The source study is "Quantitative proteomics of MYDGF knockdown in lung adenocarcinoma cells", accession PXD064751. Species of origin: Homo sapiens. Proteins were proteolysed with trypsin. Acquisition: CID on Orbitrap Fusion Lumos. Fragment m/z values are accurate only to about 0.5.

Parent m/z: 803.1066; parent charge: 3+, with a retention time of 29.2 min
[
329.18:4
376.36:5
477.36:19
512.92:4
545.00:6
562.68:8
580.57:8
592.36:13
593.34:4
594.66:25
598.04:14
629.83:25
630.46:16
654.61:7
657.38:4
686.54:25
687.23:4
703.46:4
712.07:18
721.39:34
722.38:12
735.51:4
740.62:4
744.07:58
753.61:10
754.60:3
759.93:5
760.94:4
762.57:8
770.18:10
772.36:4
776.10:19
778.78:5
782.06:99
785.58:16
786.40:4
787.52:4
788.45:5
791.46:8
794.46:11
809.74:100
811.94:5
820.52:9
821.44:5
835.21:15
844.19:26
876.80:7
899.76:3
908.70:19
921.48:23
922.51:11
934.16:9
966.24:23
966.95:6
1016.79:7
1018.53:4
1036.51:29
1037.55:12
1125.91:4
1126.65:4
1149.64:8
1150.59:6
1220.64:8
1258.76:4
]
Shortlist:
1. [TMT6plex]-VRGDVGM[Oxidation]AGVAIDTVEDTK[TMT6plex]: firm
Calculated monoisotopic mass: 2406.2830 Da
Mass error: +6.2 ppm
Share of listed intensity explained: 51%
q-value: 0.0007
Protein: Methylmalonyl-CoA mutase, mitochondrial (MMUT, P22033)
Position in protein: 153-171
Observed mass: 2406.298 Da
Identified fragments:
376.36 → y1
477.36 → y2
545.00 → b9++
592.36 → y3
593.34 → y3 isotope
594.66 → b10++
629.83 → b11++
657.38 → b4
686.54 → b12++
703.46 → y4-H2O
721.39 → y4
722.38 → y4 isotope
744.07 → b13++
785.58 → b14-H2O++
794.46 → b14++
820.52 → y5
821.44 → y5 isotope
844.19 → b15++
908.70 → b16++
921.48 → y6
922.51 → y6 isotope
966.24 → b17++
1018.53 → y7-H2O
1036.51 → y7
1037.55 → y7 isotope
1149.64 → y8
1150.59 → y8 isotope
1220.64 → y9
1258.76 → b11